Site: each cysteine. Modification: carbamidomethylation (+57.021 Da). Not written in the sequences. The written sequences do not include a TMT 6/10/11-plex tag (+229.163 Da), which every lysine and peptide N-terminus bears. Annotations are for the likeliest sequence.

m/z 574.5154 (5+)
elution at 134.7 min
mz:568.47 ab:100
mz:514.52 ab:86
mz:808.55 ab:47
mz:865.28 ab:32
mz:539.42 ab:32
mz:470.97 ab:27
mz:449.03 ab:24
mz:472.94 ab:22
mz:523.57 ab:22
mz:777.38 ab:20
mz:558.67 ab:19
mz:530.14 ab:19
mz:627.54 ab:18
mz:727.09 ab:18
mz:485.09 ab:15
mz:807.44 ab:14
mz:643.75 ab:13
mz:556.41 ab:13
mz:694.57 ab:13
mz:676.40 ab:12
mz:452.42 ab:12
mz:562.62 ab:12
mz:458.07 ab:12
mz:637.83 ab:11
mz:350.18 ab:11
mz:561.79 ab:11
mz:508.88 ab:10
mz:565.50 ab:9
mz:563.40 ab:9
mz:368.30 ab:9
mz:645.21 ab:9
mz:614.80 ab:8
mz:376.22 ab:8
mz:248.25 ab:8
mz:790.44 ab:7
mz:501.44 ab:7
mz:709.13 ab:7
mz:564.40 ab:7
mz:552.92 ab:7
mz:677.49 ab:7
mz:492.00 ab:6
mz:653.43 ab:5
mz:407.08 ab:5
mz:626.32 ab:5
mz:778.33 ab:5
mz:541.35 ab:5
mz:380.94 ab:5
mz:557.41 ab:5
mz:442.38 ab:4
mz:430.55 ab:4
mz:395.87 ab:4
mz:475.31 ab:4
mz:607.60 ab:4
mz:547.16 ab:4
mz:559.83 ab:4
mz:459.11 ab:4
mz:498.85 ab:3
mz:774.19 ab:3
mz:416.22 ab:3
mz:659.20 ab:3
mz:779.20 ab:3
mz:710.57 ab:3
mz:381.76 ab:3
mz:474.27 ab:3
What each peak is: y1 +K (376.22), y7(2+) (470.97), y8(2+) +S (514.52), y10(2+) +LL (627.54), y12(2+) +YY (790.44), b9(2+) (727.09), b10(2+) +Y (808.55), b10(3+) (539.42), b11(2+) +L (865.28)
Putative peptide: EERTFHIFYYLLSGAGEHLK
Confidence in the match: very strong
Modifications: only the fixed ones
Molecular formula: C129[13C]8H204N30[15N]2O35
Calculated monoisotopic mass: 2867.5376 Da
Backbone bonds with an ion: 7 of 19
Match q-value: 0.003
From protein: Myosin-9 (MYH9, P35579)
Residues: 270-289
Species: Homo sapiens

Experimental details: Sample organism: Homo sapiens. Sample details: material: cells; health: high grade serous ovarian cancer; extract: acetyl-lysine peptide enrichment (acetylome); multiplexed conditions: cell line pairs (platinum-sensitive and resistant), carboplatin 8 h, 24 h or vehicle, plus bridge channel. Protease used: trypsin. Setup: Orbitrap Fusion, CID. The fragment scans are low resolution (about ±0.5 m/z).